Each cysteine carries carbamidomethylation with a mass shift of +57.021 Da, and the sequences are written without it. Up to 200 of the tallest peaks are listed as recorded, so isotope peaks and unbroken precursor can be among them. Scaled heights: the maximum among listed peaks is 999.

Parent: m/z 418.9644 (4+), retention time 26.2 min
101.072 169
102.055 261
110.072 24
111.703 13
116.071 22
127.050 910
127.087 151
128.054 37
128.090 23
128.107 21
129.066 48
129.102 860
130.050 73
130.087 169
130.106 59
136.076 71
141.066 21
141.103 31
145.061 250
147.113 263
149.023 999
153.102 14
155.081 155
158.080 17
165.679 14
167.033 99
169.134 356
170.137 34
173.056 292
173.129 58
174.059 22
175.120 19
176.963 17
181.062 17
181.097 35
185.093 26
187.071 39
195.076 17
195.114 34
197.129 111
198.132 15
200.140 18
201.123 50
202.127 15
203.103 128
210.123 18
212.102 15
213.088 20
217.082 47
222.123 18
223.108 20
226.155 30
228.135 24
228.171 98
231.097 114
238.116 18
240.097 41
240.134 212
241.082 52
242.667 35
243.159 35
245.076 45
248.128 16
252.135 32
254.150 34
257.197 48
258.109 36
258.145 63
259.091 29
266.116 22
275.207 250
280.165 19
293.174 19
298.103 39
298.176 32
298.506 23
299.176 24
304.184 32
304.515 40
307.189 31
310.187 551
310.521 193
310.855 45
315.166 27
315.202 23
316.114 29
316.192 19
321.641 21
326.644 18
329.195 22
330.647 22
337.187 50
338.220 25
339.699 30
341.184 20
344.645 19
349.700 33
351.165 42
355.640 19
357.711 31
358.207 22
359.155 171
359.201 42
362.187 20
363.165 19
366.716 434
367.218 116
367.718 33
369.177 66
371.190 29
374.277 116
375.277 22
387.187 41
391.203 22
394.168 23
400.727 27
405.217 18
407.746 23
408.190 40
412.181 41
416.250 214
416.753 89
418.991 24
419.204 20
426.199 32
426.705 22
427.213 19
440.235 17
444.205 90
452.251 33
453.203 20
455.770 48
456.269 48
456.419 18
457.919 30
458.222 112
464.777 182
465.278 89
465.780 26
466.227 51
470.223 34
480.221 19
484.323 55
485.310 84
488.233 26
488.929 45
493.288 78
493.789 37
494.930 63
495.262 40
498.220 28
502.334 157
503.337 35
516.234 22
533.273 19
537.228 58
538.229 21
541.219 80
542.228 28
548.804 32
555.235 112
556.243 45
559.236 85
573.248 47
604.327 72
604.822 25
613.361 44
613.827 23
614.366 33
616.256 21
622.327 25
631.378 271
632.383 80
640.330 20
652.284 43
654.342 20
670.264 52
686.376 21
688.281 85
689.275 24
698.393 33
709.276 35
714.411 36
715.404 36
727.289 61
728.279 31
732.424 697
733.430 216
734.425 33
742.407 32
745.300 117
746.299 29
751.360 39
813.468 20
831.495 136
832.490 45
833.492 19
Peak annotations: 147.113 is y1, 275.207 is y2, 374.277 is y3, 502.334 is y4, 631.378 is y5, 316.192 is y5(2+), 732.424 is y6, 366.716 is y6(2+), 831.495 is y7, 416.250 is y7(2+), 464.777 is y8(2+), 310.187 is y8(3+), 493.288 is y9(2+), 329.195 is y9(3+), 622.327 is y11(2+), 686.376 is y12(2+), 457.919 is y12(3+), 173.056 is b2, 559.236 is b5, 688.281 is b6, 344.645 is b6(2+), 745.300 is b7, 129.102 is y1-H2O, 130.087 is y1-NH3, 257.197 is y2-H2O, 484.323 is y4-H2O, 485.310 is y4-NH3, 243.159 is y4-NH3(2+), 613.361 is y5-H2O, 307.189 is y5-H2O(2+), 714.411 is y6-H2O, 715.404 is y6-NH3, 357.711 is y6-H2O(2+), 358.207 is y6-NH3(2+), 455.770 is y8-H2O(2+), 548.804 is y10-H2O(2+), 412.181 is b4-H2O, 670.264 is b6-H2O, 727.289 is b7-H2O, 728.279 is b7-NH3, 145.061 is a2, 127.087 is int GP-CO, 155.081 is int GP, 169.134 is int PV-CO, 173.129 is int VT-CO, 187.071 is int EG, 197.129 is int PV, 200.140 is int QV-CO, 201.123 is int VT, 203.103 is int TE-CO, 213.088 is int TE-H2O, 217.082 is int DE-CO, 228.135 is int QV, 228.171 is int VK, 231.097 is int TE, 240.097 is int EQ-H2O, 240.134 is int EK-H2O, 241.082 is int EE-H2O, 245.076 is int DE, 254.150 is int GPV, 258.109 is int EQ, 258.145 is int EK, 259.091 is int EE, 280.165 is int PVT-H2O, 298.103 is int EEG-H2O, 298.176 is int PVT, 316.114 is int EEG, 359.155 is int TEQ, 369.177 is int EKE-H2O, 387.187 is int EKE, 458.222 is int VTEQ, 516.234 is int EKEE, 654.342 is int PVTEQV, 101.072 is immonium Q, 102.055 is immonium E, 128.090 is int GP-CO+i, 130.106 is y1-H2O+i, 170.137 is int PV-CO+i, 174.059 is b2+i, 198.132 is int PV+i, 202.127 is int VT+i, 310.521 is y8(3+)+i, 310.855 is y8(3+)+2i, 367.218 is y6(2+)+i, 367.718 is y6(2+)+2i, 375.277 is y3+i, 416.753 is y7(2+)+i, 456.269 is y8-H2O(2+)+i, 465.278 is y8(2+)+i, 465.780 is y8(2+)+2i, 493.789 is y9(2+)+i, 503.337 is y4+i, 614.366 is y5-H2O+i, 632.383 is y5+i, 733.430 is y6+i, 746.299 is b7+i
Candidate: GDEKEEGPVTEQVKK
How sure: almost certain, 99%
Runners-up: -
Error: -1.8 ppm; Share of listed intensity explained: 67%; Cleavages seen: 13 of 14; Organism: Mus musculus; Order taken from the database: G1-D2

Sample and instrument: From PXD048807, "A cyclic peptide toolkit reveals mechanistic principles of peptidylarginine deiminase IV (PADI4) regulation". Sample from Mus musculus. Protease used: trypsin. Recorded with HCD fragmentation (instrument: Q Exactive).